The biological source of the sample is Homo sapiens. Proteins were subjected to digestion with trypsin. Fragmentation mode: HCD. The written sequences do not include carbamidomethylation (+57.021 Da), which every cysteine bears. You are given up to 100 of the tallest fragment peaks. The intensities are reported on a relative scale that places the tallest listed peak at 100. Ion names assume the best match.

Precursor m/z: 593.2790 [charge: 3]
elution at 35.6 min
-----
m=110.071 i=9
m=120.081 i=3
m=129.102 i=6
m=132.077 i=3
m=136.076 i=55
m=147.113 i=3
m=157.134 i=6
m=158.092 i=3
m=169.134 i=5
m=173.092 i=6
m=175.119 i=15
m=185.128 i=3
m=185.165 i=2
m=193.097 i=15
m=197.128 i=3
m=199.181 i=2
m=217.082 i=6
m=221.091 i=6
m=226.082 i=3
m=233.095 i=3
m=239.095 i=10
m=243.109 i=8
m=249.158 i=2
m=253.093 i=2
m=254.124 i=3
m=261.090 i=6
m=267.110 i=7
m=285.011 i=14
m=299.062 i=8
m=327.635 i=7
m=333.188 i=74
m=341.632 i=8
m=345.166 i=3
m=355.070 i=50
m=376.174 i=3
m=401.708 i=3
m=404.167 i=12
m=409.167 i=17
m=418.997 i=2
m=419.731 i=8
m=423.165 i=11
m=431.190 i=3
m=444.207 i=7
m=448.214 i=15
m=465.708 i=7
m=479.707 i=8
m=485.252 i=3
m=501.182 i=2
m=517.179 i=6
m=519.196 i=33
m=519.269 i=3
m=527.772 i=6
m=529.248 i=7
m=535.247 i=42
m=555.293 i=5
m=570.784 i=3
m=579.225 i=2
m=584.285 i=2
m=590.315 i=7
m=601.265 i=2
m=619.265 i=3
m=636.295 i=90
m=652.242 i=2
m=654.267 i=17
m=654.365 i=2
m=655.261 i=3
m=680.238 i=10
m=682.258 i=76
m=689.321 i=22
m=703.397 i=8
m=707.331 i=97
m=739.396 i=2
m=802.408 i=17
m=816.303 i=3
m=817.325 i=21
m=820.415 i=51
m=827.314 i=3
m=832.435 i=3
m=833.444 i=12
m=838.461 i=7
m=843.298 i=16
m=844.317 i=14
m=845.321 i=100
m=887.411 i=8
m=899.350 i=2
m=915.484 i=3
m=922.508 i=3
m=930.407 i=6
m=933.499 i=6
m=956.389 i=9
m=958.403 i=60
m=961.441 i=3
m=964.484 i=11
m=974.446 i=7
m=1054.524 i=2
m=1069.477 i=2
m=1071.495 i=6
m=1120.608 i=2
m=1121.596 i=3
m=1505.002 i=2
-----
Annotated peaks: H immonium (110.071); Y immonium (136.076); internal IA-CO (157.134); y1-NH3 (158.092); internal AT (173.092); y1 (175.119); internal IA (185.128); internal HD (253.093); b2 (267.110); y3 (333.188); b5 2+ (341.632); y7-H2O 2+ (345.166); a3 (376.174); y8-H2O 2+ (401.708); b3 (404.167); b6 2+ (423.165); y4-NH3 (431.190); y4 (448.214); b7 2+ (479.707); b4-H2O (501.182); b4 (519.196); y5 (535.247); y6-NH3 (619.265); y6 (636.295); a5 (654.267); b5 (682.258); y7-H2O (689.321); y7 (707.331); y8-H2O (802.408); a6 (817.325); y8 (820.415); b6-H2O (827.314); b6 (845.321); y9-H2O (915.484); a7 (930.407); y9 (933.499); b7 (958.403); b8 (1071.495)
Suggested sequence: (ac)-SHHDYYIIATSDGTR, probability 99%
Modified residues: acetylation on the N-terminus; Mass error: +4.7 ppm; Intensity explained: 70%; Protein: Ephrin-B3 (EFNB3, Q15768); Protein's organism: Homo sapiens; Precursor neutral mass: 1776.815 Da; Order not shown by the fragments: S1-H2, G13-T14